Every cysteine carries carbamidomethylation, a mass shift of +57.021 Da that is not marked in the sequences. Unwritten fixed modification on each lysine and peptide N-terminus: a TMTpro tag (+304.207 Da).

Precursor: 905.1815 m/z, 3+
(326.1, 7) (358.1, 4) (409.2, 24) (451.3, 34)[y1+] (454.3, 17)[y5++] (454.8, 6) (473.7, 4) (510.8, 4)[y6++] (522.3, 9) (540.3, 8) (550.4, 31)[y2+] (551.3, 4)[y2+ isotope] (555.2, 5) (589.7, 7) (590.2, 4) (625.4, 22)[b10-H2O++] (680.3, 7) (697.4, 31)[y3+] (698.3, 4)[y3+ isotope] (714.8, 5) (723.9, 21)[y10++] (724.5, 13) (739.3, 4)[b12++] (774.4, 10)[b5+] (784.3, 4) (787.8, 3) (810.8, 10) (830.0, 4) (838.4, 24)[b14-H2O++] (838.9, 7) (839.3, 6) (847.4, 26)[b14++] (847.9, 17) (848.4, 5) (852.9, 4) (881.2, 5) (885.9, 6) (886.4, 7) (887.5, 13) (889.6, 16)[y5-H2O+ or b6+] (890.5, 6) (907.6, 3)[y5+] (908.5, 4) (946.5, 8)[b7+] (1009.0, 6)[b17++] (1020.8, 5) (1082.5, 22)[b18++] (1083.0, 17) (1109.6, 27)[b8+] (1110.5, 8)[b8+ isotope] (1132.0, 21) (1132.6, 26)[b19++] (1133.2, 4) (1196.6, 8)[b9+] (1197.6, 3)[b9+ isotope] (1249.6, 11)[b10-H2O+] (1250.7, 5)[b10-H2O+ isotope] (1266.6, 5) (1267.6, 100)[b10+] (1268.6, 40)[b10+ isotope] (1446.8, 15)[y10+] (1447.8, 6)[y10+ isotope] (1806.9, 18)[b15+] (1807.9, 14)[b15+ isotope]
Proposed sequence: GPTTIDGYSAPLDTLPLFVK
Confidence: 99%
Modified residues: only the fixed ones | Calculated monoisotopic mass: 2712.5235 Da | Bond coverage: 11 of 19 | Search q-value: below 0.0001 | Taxon: Streptomyces formicae

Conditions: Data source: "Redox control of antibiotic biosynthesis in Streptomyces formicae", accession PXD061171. Derived from Streptomyces formicae. The sample: material: whole-cell biomass; medium: SFM agar; time: 5 days growth. Digestion enzyme: trypsin. Spectra were recorded on Orbitrap Eclipse using CID fragmentation. Fragment masses are of low resolution, good to about 0.5 m/z.